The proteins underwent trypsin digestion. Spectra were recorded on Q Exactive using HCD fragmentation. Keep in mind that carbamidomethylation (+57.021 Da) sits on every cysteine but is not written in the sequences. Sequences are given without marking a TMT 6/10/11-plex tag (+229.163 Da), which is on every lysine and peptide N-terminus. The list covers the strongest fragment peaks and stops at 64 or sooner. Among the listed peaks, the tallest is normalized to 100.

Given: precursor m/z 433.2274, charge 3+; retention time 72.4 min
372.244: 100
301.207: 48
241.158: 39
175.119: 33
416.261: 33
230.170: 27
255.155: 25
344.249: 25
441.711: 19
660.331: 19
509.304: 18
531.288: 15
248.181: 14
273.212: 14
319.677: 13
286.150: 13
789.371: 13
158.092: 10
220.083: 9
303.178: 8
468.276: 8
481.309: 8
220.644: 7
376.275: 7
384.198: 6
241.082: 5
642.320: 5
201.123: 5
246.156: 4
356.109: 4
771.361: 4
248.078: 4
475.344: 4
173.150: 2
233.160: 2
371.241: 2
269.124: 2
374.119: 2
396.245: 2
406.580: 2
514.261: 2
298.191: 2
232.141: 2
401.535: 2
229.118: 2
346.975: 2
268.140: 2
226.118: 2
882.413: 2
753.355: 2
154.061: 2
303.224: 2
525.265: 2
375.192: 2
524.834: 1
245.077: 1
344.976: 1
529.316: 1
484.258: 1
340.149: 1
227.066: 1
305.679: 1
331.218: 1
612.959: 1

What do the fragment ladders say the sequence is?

In neutral form, the 3+ precursor at m/z 433.2274 has a mass of 1296.660 Da.

Start at 19.018 (water plus a proton) and follow the y series from the C-terminus:
y1 175.119: +156.101 = R
y2 303.178: +128.059 = Q
y3 416.261: +113.083 = L/I
y4 531.288: +115.027 = D
y5 660.331: +129.043 = E
y6 789.371: +129.040 = E
Difference between MH+ and the last y ion: 508.30 = a stretch that the mass alone does not identify

Start at 1.007 (a proton) and follow the b series from the N-terminus:
b1 301.207: +300.200 = A with the terminal +229.16
b2 372.244: +71.037 = A
b3 509.304: +137.060 = H
b 882.413: +373.109 = a stretch that the mass alone does not identify
Between the last b ion and the whole peptide (MH+ - H2O): 397.24 = a stretch that the mass alone does not identify

Peptide match AAHEEDLQR; calc. mass 1296.663 Da. These steps cannot tell L from I.

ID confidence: secure, 99%
Ion assignments: 158.092 = y1-NH3, 175.119 = y1, 201.123 = DL-CO internal, 227.066 = ED-H2O internal, 229.118 = DL internal, 230.170 = intact tag, 245.077 = ED internal, 255.155 = b3^2, 273.212 = a1, 286.150 = y2-NH3, 301.207 = b1, 303.178 = y2, 319.677 = b4^2, 344.249 = a2, 356.109 = EED-H2O internal, 372.244 = b2, 374.119 = EED internal, 375.192 = b5-H2O^2, 384.198 = b5^2, 416.261 = y3, 441.711 = b6^2, 481.309 = a3, 509.304 = b3, 514.261 = y4-NH3, 531.288 = y4, 642.320 = y5-H2O, 660.331 = y5, 771.361 = y6-H2O, 789.371 = y6, 882.413 = b6